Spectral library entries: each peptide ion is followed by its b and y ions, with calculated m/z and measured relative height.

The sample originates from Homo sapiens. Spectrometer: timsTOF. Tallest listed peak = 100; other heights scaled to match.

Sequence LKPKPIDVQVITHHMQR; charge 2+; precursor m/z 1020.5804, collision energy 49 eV
434.218 66 y3
467.334 66 b4
571.277 100 y4
677.471 68 b6
792.498 28 b7
809.384 47 y6
1021.536 69 y8
1231.777 90 b11
1248.663 56 y10

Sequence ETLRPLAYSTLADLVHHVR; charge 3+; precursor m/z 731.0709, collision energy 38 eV
411.246 100 y3
438.246 87 y7^2
472.764 94 b8^2
473.764 40 y8^2
500.283 43 b4
516.280 58 b9^2
530.307 69 y9^2
548.305 61 y4
566.803 67 b10^2
580.830 59 y10^2
597.336 41 b5
623.346 69 b11^2
624.346 71 y11^2
647.374 62 y5
710.420 30 b6
716.378 71 b13^2
760.458 36 y6
781.457 54 b7
875.485 83 y7
890.983 72 b16^2
944.520 70 b8
946.522 65 y8
981.058 72 y17^2
1031.552 48 b9
1132.600 39 b10
1160.653 15 y10
1245.684 38 b11
1247.686 17 y11
1431.748 25 b13

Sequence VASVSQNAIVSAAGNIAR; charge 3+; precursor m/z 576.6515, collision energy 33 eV
473.283 65 y4
530.305 61 y5
572.304 32 b6
601.342 58 y6
672.379 38 y7
686.347 33 b7
757.384 39 b8
759.411 48 y8
779.421 42 y16^2
858.479 100 y9
870.468 5 b9
971.563 34 y10

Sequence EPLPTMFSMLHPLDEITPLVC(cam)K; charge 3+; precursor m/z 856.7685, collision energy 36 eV
519.296 94 y4
616.349 46 y5
642.847 70 y11^2
711.376 95 y12^2
717.396 39 y6
876.955 33 y15^2
950.489 80 y16^2
1016.009 100 y17^2
1034.469 76 b9
1066.533 81 y18^2
1074.550 93 y9
1082.047 84 b19^2
1115.059 99 y19^2
1171.601 64 y20^2
1284.612 52 b11

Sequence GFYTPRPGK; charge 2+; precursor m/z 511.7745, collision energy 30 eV
368.160 38 b3
457.288 43 y4
554.341 81 y5
655.389 34 y6
722.362 44 b6
818.452 100 y7

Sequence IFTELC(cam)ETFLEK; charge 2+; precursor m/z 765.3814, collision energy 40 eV
261.160 50 b2
362.207 81 b3
389.239 34 y3
491.250 48 b4
536.308 100 y4
604.334 47 b5
637.356 84 y5
766.398 27 y6
893.407 24 b7
926.429 80 y7
1039.513 53 y8
1168.555 42 y9
1269.603 19 y10
1416.672 26 y11

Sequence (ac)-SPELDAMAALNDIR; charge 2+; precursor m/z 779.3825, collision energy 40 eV
227.103 75 b2
356.145 100 b3
469.229 10 b4
584.256 43 b5
928.408 36 b9
974.509 45 y9
1089.536 39 y10
1202.620 39 y11
1331.662 27 y12

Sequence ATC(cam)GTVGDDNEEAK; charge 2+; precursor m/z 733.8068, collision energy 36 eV
491.192 91 b5
590.260 100 b6
705.305 64 y6
820.332 47 y7
877.336 98 b9
877.353 83 y8
976.422 58 y9
1134.491 50 y11

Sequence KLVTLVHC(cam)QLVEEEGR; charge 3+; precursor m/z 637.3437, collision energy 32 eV
555.386 26 b5
560.259 18 y9^2
619.268 5 y5
628.788 37 y10^2
646.381 35 b11^2
654.455 43 b6
718.337 55 y6
785.388 71 y13^2
791.514 7 b7
831.421 46 y7
834.922 100 y14^2
839.945 32 b14^2
891.464 47 y15^2
959.479 14 y8
1119.510 14 y9

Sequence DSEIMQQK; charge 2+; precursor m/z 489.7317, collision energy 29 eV
275.171 27 y2
403.230 22 y3
445.193 30 b4
534.270 100 y4
647.354 50 y5
776.397 17 y6
832.351 18 b7